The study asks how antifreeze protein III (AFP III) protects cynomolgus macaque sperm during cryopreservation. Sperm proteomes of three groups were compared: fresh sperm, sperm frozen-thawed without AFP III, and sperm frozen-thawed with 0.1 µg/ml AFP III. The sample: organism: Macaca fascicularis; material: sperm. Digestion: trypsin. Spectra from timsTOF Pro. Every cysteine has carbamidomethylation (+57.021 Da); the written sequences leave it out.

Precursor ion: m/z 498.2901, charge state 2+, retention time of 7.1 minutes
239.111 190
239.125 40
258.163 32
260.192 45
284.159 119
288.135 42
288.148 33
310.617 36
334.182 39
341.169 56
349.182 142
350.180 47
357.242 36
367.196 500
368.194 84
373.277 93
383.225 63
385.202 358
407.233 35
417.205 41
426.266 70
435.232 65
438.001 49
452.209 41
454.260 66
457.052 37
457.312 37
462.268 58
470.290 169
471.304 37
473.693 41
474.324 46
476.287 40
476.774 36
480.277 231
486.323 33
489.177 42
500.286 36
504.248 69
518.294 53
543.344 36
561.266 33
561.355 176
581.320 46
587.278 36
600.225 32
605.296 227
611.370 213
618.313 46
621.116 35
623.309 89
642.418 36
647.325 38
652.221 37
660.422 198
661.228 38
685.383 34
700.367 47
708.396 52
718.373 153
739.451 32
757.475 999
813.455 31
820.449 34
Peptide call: THPVSTIIK (99%)
PTMs: none
Monoisotopic mass: 994.5811 Da
Precursor mass error: -15.5 ppm
Matched intensity: 51%
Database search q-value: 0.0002
Observed mass: 994.566 Da
Identified fragments: {"b2": 239.111, "y2": 260.192, "internal-PVS": 284.159, "internal-HPV": 334.182, "y3": 373.277, "internal-PVST": 385.202, "a4": 407.233, "b4": 435.232, "y4": 474.324, "b5-H2O": 504.248, "y5-H2O": 543.344, "y5": 561.355, "b6-H2O": 605.296, "internal-PVSTII": 611.370, "b6": 623.309, "y6-H2O": 642.418, "y6": 660.422, "y7": 757.475}